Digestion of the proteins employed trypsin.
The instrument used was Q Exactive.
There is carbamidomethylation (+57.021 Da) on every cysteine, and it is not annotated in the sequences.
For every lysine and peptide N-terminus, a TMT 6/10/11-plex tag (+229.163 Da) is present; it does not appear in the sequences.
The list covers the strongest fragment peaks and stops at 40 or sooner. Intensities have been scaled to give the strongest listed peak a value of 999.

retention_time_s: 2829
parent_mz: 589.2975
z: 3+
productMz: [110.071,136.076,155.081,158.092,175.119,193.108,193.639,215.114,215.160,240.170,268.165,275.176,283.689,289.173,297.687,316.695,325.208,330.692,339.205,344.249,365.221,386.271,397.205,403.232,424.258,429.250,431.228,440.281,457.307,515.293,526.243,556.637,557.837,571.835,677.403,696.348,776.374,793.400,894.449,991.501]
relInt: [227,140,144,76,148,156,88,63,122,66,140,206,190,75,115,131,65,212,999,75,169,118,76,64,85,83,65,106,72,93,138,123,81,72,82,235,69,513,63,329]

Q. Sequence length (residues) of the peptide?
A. Residue count: 13.

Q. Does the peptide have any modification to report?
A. Yes, as follows: phosphorylation on T4.

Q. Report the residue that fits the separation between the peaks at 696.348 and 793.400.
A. They sit 97.052 apart, and that matches proline (P) (residue mass 97.053).

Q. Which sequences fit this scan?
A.
1) RAHT(ph)PTPGIYMGR: 99%

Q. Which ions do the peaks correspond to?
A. 175.12 y1, 526.24 y4, 696.35 y6, 793.40 y7, 397.21 y7^2, 894.45 y8, 991.50 y9, 386.27 b1, 193.64 b1^2, 457.31 b2, 297.69 b3^2, 158.09 y1-NH3, 215.11 y2-NH3, 776.37 y7-NH3, 440.28 b2-NH3, 289.17 b3-NH3^2, 677.40 b4-H3PO4, 339.21 b4-H3PO4^2, 515.29 b8-H3PO4^2, 571.84 b9-H3PO4^2, 556.64 precursor-H3PO4^3, 155.08 internal PG, 268.17 internal PGI, 431.23 internal PGIY, 110.07 imm H, 136.08 imm Y

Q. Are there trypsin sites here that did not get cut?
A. Missed after R1; count 1.

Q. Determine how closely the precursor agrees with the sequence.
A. m/z (calc) = 589.2972; error = +0.5 ppm.

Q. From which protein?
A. Transformer-2 protein homolog alpha (TRA2A, Q13595), residues 199 to 211.